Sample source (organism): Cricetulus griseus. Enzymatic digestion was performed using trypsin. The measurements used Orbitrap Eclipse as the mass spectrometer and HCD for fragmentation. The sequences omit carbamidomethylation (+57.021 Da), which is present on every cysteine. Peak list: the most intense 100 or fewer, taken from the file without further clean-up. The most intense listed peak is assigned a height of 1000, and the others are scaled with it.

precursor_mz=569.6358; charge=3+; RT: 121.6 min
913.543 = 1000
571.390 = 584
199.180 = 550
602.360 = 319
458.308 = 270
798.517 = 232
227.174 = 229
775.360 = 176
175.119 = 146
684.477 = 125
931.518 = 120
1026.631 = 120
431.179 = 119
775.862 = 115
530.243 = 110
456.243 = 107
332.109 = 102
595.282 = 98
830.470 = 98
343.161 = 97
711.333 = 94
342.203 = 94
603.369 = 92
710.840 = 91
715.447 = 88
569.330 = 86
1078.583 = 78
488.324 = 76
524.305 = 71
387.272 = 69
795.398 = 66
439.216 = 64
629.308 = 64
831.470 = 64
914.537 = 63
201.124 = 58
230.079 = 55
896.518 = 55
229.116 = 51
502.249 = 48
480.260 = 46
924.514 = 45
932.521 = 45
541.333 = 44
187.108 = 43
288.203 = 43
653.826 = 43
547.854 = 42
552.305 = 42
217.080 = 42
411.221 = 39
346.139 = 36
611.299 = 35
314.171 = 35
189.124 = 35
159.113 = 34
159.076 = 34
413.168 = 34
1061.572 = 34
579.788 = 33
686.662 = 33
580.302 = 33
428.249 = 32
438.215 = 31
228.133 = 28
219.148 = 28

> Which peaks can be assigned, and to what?
602.360 -> y(5) | 175.119 -> y(1) | 931.518 -> y(8) | 431.179 -> b(4) | 530.243 -> b(5) | 332.109 -> int SED | 830.470 -> y(7) | 343.161 -> int DIN | 603.369 -> y(5) 13C | 715.447 -> y(6) | 1078.583 -> y(9) | 488.324 -> y(4) | 629.308 -> b(6) | 831.470 -> y(7) 13C | 502.249 -> a(5) | 932.521 -> y(8) 13C | 187.108 -> b(2) | 288.203 -> y(2) | 611.299 -> b(6)-H2O | 314.171 -> int DVV | 159.113 -> a(2) | 413.168 -> b(4)-H2O | 1061.572 -> y(9)-NH3 | 428.249 -> int INSI

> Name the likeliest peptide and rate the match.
{"VSEDVVFTDINSILR": "confident"}
Likely interfering peptide: LLDNLLALVR (2+), giving 227.174 -> b(2) | 342.203 -> b(3) | 387.272 -> y(3) | 456.243 -> b(4) | 458.308 -> y(4) | 569.330 -> b(5) | 571.390 -> y(5) | 684.477 -> y(6) | 798.517 -> y(7) | 913.543 -> y(8) | 1026.631 -> y(9)